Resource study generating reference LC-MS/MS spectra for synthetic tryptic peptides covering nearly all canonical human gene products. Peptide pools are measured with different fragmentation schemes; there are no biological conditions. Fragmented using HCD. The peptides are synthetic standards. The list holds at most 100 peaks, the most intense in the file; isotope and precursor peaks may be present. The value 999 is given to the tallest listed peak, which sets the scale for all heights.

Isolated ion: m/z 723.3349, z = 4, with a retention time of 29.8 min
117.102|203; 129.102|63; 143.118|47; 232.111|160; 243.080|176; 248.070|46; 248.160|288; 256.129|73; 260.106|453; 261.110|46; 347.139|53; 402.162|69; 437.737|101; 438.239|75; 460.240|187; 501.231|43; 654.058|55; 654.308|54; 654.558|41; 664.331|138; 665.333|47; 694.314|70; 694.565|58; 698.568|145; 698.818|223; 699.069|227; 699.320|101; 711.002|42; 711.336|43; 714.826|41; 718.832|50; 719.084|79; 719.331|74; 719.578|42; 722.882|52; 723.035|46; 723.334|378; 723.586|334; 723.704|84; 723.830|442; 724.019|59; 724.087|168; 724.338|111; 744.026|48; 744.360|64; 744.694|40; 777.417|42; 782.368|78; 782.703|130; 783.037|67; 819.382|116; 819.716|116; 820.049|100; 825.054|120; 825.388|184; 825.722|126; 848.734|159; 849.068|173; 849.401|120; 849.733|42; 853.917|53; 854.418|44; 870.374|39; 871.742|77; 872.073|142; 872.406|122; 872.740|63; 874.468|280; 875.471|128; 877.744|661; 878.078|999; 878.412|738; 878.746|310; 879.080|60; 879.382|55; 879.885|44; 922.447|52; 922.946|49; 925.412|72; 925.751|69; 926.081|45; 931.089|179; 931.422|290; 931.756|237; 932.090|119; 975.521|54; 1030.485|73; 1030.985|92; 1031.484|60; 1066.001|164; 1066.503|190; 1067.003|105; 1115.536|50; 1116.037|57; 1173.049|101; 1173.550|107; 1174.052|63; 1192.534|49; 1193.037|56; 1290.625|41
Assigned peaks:
  129.102 y1-H2O
  232.111 a2
  248.070 int C(+57.02)S
  248.160 y2
  260.106 b2
  261.110 b2 iso1
  347.139 b3
  402.162 int SAQD
  437.737 y8++
  438.239 y8++ iso1
  460.240 y4
  664.331 y6
  665.333 y6 iso1
  698.568 y26++++
  698.818 y26++++ iso1
  699.069 y26++++ iso2
  699.320 y26++++ iso3
  711.002 y20+++
  711.336 y20+++ iso1
  718.832 p-H2O++++
  719.084 p-NH3++++
  719.331 p-NH3++++ iso1
  719.578 p-NH3++++ iso2
  723.334 p++++
  723.586 p++++ iso1
  744.026 y21+++
  744.360 y21+++ iso1
  744.694 y21+++ iso2
  777.417 y7
  782.368 y22+++
  782.703 y22+++ iso1
  783.037 y22+++ iso2
  825.054 y23+++
  825.388 y23+++ iso1
  825.722 y23+++ iso2
  848.734 y24+++
  849.068 y24+++ iso1
  849.401 y24+++ iso2
  849.733 y24+++ iso3
  853.917 y16++
  854.418 y16++ iso1
  874.468 y8
  875.471 y8 iso1
  877.744 y25+++
  878.078 y25+++ iso1
  878.412 y25+++ iso2
  878.746 y25+++ iso3
  922.447 y17++
  922.946 y17++ iso1
  931.089 y26+++
  931.422 y26+++ iso1
  931.756 y26+++ iso2
  932.090 y26+++ iso3
  975.521 y9
  1030.485 y19++
  1030.985 y19++ iso1
  1031.484 y19++ iso2
  1066.001 y20++
  1066.503 y20++ iso1
  1067.003 y20++ iso2
  1115.536 y21++
  1116.037 y21++ iso1
  1173.049 y22++
  1173.550 y22++ iso1
  1174.052 y22++ iso2
  1290.625 y12
Assignment: VC(+57.02)SAQDVASEHSNSKGEETPLGFPDTK
Match confidence: almost certain
Modifications: carbamidomethylation on C2 | Chemical formula: C120H188N34O47S | Theoretical neutral mass: 2889.3087 Da | Precursor error: +0.6 ppm | Precursor neutral mass: 2889.310 Da